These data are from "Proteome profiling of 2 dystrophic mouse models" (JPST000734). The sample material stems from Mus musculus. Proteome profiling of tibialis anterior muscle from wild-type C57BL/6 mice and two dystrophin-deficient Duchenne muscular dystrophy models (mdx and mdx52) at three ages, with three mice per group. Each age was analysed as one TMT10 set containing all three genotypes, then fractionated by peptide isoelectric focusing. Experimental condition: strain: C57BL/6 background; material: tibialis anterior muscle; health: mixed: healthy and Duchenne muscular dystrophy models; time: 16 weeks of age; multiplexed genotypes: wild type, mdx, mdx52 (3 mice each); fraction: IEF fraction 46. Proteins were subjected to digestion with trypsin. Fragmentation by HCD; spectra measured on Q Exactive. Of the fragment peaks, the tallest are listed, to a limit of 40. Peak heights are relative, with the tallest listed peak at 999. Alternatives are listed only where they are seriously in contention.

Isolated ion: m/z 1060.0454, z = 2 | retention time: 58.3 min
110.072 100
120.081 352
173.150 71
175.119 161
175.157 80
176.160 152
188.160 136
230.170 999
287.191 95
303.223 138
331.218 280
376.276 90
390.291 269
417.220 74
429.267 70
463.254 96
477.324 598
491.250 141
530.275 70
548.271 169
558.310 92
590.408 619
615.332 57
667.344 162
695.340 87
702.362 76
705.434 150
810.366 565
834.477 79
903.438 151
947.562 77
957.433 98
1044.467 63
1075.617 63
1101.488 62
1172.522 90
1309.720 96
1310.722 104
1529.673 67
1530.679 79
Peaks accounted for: nothing assigned
Ranked matches: no confident match
Observed mass: 2118.076 Da